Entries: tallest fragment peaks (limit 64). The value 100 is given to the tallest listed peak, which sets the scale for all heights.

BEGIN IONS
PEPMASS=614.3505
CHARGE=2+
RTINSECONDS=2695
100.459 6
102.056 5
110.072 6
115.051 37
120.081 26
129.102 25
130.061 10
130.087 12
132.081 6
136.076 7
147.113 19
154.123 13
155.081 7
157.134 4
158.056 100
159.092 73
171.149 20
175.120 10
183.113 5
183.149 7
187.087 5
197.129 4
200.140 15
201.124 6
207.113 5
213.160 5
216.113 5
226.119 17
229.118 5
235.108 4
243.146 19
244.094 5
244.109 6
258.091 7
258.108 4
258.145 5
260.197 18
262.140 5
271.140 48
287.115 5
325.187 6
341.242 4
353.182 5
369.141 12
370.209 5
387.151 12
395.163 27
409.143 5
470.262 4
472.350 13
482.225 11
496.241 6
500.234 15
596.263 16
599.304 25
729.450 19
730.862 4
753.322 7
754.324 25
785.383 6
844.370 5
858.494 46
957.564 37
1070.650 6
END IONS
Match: [+43.0058]-NIVEEQLVLK, 0.85
Formula: C54H94N14O18
Theoretical neutral mass: 1226.6871 Da
Matched intensity: 50%
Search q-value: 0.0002
Protein: Complex I assembly factor ACAD9, mitochondrial (Acad9, Q8JZN5)
Species: Mus musculus
Order not shown by the fragments: E5-Q6, L7-V8
Peaks accounted for: immonium E = 102.056, y_1-H2O = 129.102, a_1 = 130.061, y_1-NH3 = 130.087, y_1 = 147.113, b_1 = 158.056, int. VE-CO = 201.124, int. IV = 213.160, int. VE = 229.118, a_2 = 243.146, int. EQ = 258.108, y_2 = 260.197, b_2 = 271.140, b_3-NH3 = 353.182, int. EEQ-H2O = 369.141, b_3 = 370.209, int. EEQ = 387.151, int. EQLV = 470.262, y_4 = 472.350, b_4-NH3 = 482.225, int. EEQL = 500.234, y_6 = 729.450, y_7 = 858.494, y_8 = 957.564, y_9 = 1070.650

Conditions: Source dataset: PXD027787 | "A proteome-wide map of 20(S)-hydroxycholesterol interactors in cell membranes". Taxon: Mus musculus. A biotinylated, photoreactive chemoproteomics probe mimicking the osteogenic oxysterol 20(S)-hydroxycholesterol was used to map its protein interactors in membranes of living mouse fibroblasts. Probe pulldowns with competition by 20(S)-hydroxycholesterol and related sterols were quantified by TMT multiplexing or label-free analysis. The digesting enzyme was trypsin. Frag. method: HCD.